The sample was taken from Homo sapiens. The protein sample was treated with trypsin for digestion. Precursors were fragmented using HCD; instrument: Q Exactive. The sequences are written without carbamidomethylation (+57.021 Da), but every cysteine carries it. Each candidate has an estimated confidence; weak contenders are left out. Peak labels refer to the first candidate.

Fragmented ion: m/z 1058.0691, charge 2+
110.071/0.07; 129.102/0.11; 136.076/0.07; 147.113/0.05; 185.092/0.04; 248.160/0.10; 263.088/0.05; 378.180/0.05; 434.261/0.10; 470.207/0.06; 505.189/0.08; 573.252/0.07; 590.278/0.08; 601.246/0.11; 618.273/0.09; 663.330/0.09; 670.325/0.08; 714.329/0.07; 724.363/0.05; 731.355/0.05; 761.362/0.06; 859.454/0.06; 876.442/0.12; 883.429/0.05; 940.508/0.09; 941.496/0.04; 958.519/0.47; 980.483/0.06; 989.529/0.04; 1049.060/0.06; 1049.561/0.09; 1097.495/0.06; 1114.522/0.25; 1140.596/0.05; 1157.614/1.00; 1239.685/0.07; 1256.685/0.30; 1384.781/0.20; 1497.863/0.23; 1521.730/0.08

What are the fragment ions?
129.102 (y1-H2O); 147.113 (y1); 248.160 (y2); 263.088 (b2); 434.261 (y4); 505.189 (b5); 590.278 (a6); 601.246 (b6-NH3); 618.273 (b6); 663.330 (y6); 714.329 (b7-NH3); 731.355 (b7); 859.454 (b8); 876.442 (y8); 940.508 (b9-H2O); 941.496 (b9-NH3); 958.519 (b9); 989.529 (y9); 1049.060 (precursor-H2O^2); 1049.561 (precursor-NH3^2); 1140.596 (y11-NH3); 1157.614 (y11); 1239.685 (b12); 1256.685 (y12); 1384.781 (y13); 1497.863 (y14)

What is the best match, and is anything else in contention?
MMANGILKVPAINVNDSVTK
Chance of being right: 0.99

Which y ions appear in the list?
y1, y2, y4, y6, y8, y9, y11, y12, y13 and y14.

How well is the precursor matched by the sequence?
By calculation the m/z is 1058.0687, which means an error of +0.4 ppm.

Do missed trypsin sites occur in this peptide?
1, located after K8.